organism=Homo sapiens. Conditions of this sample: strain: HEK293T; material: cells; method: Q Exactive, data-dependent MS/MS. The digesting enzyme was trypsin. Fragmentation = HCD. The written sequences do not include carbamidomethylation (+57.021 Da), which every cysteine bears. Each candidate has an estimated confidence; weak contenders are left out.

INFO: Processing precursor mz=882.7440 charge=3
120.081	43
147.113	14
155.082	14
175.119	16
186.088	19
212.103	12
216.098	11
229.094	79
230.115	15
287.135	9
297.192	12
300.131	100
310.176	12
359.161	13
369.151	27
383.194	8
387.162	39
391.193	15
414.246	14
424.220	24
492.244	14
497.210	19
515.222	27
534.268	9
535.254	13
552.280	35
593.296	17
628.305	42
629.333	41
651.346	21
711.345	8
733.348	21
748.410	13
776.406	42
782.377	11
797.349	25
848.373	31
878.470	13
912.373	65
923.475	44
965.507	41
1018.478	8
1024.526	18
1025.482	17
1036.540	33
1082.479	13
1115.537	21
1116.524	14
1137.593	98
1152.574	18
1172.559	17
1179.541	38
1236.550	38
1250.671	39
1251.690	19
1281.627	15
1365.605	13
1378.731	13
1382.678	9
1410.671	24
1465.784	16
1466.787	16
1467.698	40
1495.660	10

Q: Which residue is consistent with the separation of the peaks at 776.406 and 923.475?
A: A gap of 147.069 fits phenylalanine (F), residue mass 147.068.

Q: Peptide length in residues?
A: 24 residues long.

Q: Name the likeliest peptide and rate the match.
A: RSVASQFFTQEEGPGIDGM(+15.99)TTSER
Certainty: high, 99%

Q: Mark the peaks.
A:
120.081: immonium F
175.119: y1
212.103: GPG internal
287.135: y2-NH3
383.194: PGID internal
391.193: y3
414.246: b4
492.244: y4
593.296: y5
629.333: b6
733.348: y7-CH4SO
748.410: a7
776.406: b7
797.349: y7
848.373: y8-CH4SO
912.373: y8
923.475: b8
1018.478: b19-H2O^2
1024.526: b9
1082.479: y10
1115.537: y11-CH4SO
1152.574: b10
1172.559: y12-CH4SO
1179.541: y11
1236.550: y12
1281.627: b11
1365.605: y13
1382.678: a12
1410.671: b12
1467.698: b13